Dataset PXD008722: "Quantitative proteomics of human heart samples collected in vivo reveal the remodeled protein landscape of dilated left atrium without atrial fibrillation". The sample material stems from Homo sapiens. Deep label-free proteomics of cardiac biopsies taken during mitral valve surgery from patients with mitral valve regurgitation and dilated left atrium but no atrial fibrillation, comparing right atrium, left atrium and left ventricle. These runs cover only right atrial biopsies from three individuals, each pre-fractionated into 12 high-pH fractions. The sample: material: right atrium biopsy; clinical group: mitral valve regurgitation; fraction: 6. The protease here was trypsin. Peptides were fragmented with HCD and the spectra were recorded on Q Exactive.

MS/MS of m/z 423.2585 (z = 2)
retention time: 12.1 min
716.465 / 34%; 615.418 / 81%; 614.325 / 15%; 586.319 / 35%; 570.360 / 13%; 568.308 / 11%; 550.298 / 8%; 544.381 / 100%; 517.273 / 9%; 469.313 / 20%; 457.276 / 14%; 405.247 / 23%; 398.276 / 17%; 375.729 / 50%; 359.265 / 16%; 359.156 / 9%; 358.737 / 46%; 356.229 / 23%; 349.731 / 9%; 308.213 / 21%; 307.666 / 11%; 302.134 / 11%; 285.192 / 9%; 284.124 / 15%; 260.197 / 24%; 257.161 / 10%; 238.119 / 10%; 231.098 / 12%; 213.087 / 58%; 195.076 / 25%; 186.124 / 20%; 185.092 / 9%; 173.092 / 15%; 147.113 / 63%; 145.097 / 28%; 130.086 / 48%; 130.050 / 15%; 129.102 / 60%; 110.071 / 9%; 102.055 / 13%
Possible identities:
#1 (ac)-STAGKVIK (prob. 99%)
Modifications: acetylation on the N-terminus
Molecular formula: C37H68N10O12
Calculated mass: 844.5018 Da
Cleavages seen: 7 of 7
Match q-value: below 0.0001
Residues whose order the peaks leave open: none
What each peak is:
716.465 / 34% <y7>; 615.418 / 81% <y6>; 614.325 / 15% <unknown>; 586.319 / 35% <b6>; 570.360 / 13% <unknown>; 568.308 / 11% <b6-H2O>; 550.298 / 8% <unknown>; 544.381 / 100% <y5>; 517.273 / 9% <unknown>; 469.313 / 20% <unknown>; 457.276 / 14% <unknown>; 405.247 / 23% <unknown>; 398.276 / 17% <int. GKVI>; 375.729 / 50% <unknown>; 359.265 / 16% <y3>; 359.156 / 9% <b4>; 358.737 / 46% <y7^2+>; 356.229 / 23% <int. AGKV>; 349.731 / 9% <y7-H2O^2+>; 308.213 / 21% <y6^2+>; 307.666 / 11% <unknown>; 302.134 / 11% <b3>; 285.192 / 9% <int. GKV>; 284.124 / 15% <b3-H2O>; 260.197 / 24% <y2>; 257.161 / 10% <int. AGK>; 238.119 / 10% <unknown>; 231.098 / 12% <b2>; 213.087 / 58% <b2-H2O>; 195.076 / 25% <unknown>; 186.124 / 20% <int. GK>; 185.092 / 9% <unknown>; 173.092 / 15% <int. TA>; 147.113 / 63% <y1>; 145.097 / 28% <int. TA-CO>; 130.086 / 48% <y1-NH3>; 130.050 / 15% <b1>; 129.102 / 60% <y1-H2O>; 110.071 / 9% <unknown>; 102.055 / 13% <a1>